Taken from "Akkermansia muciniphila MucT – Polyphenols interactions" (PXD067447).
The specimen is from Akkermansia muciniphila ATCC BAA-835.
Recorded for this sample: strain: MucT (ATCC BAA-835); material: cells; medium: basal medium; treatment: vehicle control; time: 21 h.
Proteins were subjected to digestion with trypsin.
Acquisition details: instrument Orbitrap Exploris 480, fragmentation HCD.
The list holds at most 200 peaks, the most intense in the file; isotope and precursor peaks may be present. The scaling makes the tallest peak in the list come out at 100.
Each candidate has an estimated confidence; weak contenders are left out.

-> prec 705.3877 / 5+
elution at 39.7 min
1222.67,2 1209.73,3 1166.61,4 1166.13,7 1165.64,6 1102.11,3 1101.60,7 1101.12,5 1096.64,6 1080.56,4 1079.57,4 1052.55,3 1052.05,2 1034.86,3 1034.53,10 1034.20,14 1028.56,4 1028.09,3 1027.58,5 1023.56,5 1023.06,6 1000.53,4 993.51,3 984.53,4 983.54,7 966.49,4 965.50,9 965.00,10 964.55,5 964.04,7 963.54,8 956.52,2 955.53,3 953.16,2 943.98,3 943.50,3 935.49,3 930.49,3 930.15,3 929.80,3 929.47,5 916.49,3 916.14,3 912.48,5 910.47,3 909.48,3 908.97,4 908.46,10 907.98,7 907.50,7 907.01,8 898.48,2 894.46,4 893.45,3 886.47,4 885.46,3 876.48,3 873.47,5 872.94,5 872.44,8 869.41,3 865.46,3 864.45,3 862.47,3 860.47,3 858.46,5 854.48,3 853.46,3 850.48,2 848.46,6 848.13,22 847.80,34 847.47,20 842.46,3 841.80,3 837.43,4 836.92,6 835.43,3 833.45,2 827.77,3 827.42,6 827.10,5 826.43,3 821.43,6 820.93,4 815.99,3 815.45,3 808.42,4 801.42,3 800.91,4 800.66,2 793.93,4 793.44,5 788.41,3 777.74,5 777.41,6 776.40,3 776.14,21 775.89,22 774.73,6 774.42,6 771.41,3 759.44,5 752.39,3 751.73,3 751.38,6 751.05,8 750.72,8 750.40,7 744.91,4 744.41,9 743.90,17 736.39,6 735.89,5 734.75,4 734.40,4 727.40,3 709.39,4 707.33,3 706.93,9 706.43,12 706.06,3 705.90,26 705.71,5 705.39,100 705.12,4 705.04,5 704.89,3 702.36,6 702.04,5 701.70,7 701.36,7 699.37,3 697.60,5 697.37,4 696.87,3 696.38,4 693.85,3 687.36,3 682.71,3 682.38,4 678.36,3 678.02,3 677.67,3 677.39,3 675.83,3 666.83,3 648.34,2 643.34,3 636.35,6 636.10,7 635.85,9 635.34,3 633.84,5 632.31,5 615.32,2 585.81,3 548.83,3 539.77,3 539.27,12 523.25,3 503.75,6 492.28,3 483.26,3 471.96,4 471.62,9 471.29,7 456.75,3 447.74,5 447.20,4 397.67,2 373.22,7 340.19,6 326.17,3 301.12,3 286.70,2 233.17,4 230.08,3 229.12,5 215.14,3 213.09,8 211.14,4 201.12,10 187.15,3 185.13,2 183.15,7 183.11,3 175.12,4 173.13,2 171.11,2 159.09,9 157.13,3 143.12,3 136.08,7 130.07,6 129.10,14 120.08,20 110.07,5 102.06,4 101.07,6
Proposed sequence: ESVKSPVQGAPLEFQLNLVPVRDALKSAAESSR (prob. 90%)
PTMs: none
Molecular formula: C154H256N44O50
Theoretical neutral mass: 3521.8842 Da
Intensity explained: 27%
Bond coverage: 14 of 32
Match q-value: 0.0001
Taxon: Akkermansia muciniphila
Labelled peaks: 101.07 = imm(Q), 102.06 = a1, 120.08 = imm(F), 175.12 = y1, 340.19 = internal-PLE, 447.74 = b9-H2O++, 456.75 = b9++, 483.26 = b10-H2O++, 615.32 = internal-PLEFQ, 705.39 = parent^5, 707.33 = y7, 709.39 = b7-H2O, 727.40 = b7, 734.40 = y20+++, 743.90 = y14++, 744.41 = y14++ M+1, 744.91 = y14++ M+2, 777.41 = y21+++, 793.44 = y15++, 835.43 = y8, 837.43 = b8-H2O, 847.47 = y23+++, 894.46 = b9-H2O, 898.48 = y17-NH3++, 907.01 = y17++, 907.50 = y17++ M+1, 912.48 = b9, 963.54 = y18++, 964.04 = y18++ M+1, 964.55 = y18++ M+2, 966.49 = b10-NH3, 1027.58 = y19++, 1028.09 = y19++ M+1, 1080.56 = b11, 1101.12 = y20++, 1165.64 = y21++